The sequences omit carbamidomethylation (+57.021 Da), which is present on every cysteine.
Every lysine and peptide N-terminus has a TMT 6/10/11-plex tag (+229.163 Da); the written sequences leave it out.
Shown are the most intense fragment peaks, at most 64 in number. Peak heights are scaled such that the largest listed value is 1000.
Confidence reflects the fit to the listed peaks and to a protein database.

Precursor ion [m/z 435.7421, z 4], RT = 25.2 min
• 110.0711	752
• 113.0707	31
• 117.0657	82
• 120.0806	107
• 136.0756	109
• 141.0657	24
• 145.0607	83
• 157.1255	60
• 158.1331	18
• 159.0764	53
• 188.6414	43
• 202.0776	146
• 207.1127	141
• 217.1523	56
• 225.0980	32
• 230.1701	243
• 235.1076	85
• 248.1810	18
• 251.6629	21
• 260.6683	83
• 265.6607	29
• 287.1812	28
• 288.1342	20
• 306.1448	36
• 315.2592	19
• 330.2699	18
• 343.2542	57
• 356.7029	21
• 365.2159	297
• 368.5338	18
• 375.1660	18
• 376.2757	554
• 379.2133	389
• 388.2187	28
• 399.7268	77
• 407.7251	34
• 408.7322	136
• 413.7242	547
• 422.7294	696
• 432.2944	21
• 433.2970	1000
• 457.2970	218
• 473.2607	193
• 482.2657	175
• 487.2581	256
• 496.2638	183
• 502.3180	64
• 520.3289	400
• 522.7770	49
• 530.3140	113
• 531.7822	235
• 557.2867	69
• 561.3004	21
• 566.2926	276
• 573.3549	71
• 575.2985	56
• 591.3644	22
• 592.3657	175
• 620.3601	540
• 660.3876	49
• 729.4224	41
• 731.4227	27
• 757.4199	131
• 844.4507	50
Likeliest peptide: INYHSFASASGK - confident
Modifications: only the fixed ones
Molecular formula: C73[13C]8H124N18[15N]2O22
Precursor mass error: -0.9 ppm
Intensity explained: 84%
Bonds covered: 11 of 11
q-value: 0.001
Measured neutral mass: 1738.939 Da
Matched peaks: 433.2970 y2; 110.0711 imm(H); 422.7294 b5²⁺; 376.2757 y1; 413.7242 b5-H2O²⁺; 620.3601 b3; 520.3289 y3; 379.2133 b4²⁺; 566.2926 b8-H2O²⁺; 487.2581 b6-H2O²⁺; 230.1701 whole tag; 531.7822 b7²⁺; 457.2970 b2; 496.2638 b6²⁺; 592.3657 a3; 207.1127 SF-CO internal; 757.4199 b4; 136.0756 imm(Y); 120.0806 imm(F); 235.1076 SF internal; 145.0607 SG internal; 260.6683 y3²⁺; 117.0657 SG-CO internal; 573.3549 y4-H2O; 502.3180 y3-H2O; 343.2542 b1; 575.2985 b8²⁺; 217.1523 y2²⁺; 159.0764 AS internal; 844.4507 b5; 660.3876 y5-H2O; 522.7770 b7-H2O²⁺; 188.6414 y1²⁺; 729.4224 a4; 306.1448 SFA internal; 225.0980 HS internal; 287.1812 y4-H2O²⁺; 731.4227 y6-H2O; 141.0657 AS-H2O internal; 591.3644 y4; 251.6629 y3-H2O²⁺; 288.1342 SFA-H2O internal; 315.2592 a1

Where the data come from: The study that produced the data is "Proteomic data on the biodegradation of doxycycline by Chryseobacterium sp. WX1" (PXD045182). This sample is of Chryseobacterium sp. P567 origin. Sample conditions: strain: WX1; material: cells; time: 24 h; medium: doxycycline degradation medium. The protein sample was treated with trypsin for digestion. Setup: Orbitrap Exploris 480, HCD.